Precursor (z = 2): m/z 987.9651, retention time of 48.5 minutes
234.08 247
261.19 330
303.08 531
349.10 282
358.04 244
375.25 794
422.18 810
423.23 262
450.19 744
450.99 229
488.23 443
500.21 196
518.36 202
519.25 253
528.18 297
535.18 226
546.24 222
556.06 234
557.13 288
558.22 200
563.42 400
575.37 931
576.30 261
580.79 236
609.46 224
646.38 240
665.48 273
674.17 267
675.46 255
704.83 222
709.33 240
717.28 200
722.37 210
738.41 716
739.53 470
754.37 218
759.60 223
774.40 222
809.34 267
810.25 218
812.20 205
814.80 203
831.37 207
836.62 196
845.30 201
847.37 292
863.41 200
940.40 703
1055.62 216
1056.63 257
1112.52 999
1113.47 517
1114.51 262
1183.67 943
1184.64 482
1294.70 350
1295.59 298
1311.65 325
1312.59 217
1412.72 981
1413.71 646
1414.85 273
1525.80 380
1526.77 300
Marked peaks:
y10	1112.52
y13	1412.72
y11	1183.67
y5	575.37
y3	375.25
b4	450.19
y6	738.41
y8	940.40
y13 M+1	1413.71
b3	303.08
y10 M+1	1113.47
y11 M+1	1184.64
y4	488.23
b5	563.42
y14	1525.80
y2	261.19
y12	1311.65
y14 M+1	1526.77
y7	809.34
y5 M+1	576.30
b6-H2O	646.38
b5-NH3	546.24
b7-H2O	774.40
y12 M+1	1312.59
y9	1055.62
b8	863.41
Rank 1: TSNFLTQAGDMAYSLNNK, 99%
Mods: none; Formula: C84H131N23O30S; Calculated mass: 1973.9153 Da; Error: +0.2 ppm; Organism: Ruminiclostridium cellulolyticum; Residues the ladder does not order: T1-N3, N17-K18

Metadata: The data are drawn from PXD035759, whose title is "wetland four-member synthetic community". Recorded for this sample: organism: Ruminiclostridium cellulolyticum + Desulfovibrio vulgaris + Methanospirillum hungatei + Methanosaeta concilii; strain: H10 + Hildenborough + JF-1 + GP6; material: cells (quad-culture cell pellet); medium: modified VM medium with 10 g/L cellulose. Proteins were digested with trypsin. Note that the data were acquired on LTQ Orbitrap Elite with HCD fragmentation. Fragment masses are of low resolution, good to about 0.5 m/z.